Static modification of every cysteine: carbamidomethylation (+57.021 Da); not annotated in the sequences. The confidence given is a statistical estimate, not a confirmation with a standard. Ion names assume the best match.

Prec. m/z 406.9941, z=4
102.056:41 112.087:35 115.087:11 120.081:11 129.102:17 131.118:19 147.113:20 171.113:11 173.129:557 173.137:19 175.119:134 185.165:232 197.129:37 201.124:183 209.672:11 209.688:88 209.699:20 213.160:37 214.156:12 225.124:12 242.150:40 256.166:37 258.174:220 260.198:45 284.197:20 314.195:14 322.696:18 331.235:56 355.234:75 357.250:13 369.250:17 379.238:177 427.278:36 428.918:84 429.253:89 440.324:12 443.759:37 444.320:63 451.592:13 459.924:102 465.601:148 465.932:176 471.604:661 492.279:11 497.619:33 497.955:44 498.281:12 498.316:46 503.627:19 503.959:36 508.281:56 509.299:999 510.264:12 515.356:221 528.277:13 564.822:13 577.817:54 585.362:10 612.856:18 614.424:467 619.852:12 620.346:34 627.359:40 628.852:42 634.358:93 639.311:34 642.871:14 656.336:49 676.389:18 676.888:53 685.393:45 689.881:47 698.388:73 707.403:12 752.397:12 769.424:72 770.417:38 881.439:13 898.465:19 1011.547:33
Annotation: 102.056 -> immonium E, 112.087 -> immonium R-NH3, 175.119 -> y1, 185.165 -> a2, 213.160 -> b2, 214.156 -> int(LQ-CO), 242.150 -> int(LQ), 258.174 -> y4++, 314.195 -> y2-NH3, 322.696 -> y5++, 355.234 -> int(LQL), 379.238 -> y6++, 427.278 -> y3-NH3, 428.918 -> y10+++, 429.253 -> y10+++ isotope, 443.759 -> y7++, 471.604 -> y11+++, 498.316 -> y4-NH3, 508.281 -> y8++, 509.299 -> y12+++, 528.277 -> int(LREE), 577.817 -> y9-NH3++, 627.359 -> y5-NH3, 634.358 -> y10-NH3++, 642.871 -> y10++, 698.388 -> y11-NH3++
Putative peptide: VLQLREELEALRR
Estimated probability: 0.99
Molecular formula: C70H125N23O21
Monoisotopic mass: 1623.9420 Da
Mass error: +3.2 ppm
Intensity explained: 51%
Bonds covered: 9 of 12
Protein match: Periplakin (PPL, O60437)
Protein positions: 1010-1022
Organism: Homo sapiens
Neutral mass: 1623.947 Da
Stretches of unproven order: L4-R5, A10-R12

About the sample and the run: The material is from Homo sapiens. Conditions of this sample: material: stimulated saliva; extract: LysC and trypsin digest; method: nano-LC C18 reversed phase, Q Exactive HF, top12 DDA HCD. The spectra were recorded with HCD fragmentation.